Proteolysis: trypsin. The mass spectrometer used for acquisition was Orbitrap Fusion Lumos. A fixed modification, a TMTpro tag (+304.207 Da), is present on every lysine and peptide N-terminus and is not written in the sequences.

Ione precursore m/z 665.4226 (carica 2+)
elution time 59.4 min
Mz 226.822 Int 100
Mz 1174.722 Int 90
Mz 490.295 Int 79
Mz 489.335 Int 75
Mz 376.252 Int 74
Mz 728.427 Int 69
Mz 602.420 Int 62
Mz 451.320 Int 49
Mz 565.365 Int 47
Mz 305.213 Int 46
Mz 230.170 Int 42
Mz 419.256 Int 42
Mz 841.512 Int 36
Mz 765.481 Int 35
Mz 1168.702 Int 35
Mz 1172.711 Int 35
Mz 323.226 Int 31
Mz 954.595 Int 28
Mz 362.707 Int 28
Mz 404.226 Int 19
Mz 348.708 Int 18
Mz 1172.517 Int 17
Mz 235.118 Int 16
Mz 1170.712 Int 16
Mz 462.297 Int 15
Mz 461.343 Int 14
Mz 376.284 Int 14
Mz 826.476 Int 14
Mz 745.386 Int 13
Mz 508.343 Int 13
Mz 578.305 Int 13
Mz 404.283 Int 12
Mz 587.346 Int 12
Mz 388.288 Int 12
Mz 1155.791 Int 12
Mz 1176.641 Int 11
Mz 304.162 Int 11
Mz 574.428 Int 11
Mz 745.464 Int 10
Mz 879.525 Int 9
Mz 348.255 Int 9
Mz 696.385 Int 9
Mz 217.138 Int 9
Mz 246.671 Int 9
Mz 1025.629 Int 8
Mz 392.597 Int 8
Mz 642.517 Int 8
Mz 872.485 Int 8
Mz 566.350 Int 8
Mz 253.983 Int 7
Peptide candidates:
1. AIIYGGK [0.99]
Error: -0.5 ppm
Share of listed intensity explained: 42%
Bond coverage: 6 of 6
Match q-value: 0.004
Peptide ends: one end was not made by the enzyme
Order not shown by the fragments: none
Marked peaks: 451.32 = y1 +K | 508.34 = y2 +G | 565.37 = y3 +G | 728.43 = y4 +Y | 841.51 = y5 +I | 954.60 = y6 +I | 376.25 = b1 +A | 489.34 = b2 +I | 602.42 = b3 +I | 765.48 = b4 +Y | 879.53 = b6 +GG | 348.26 = a1 | 461.34 = a2 | 574.43 = a3 | 305.21 = intact tag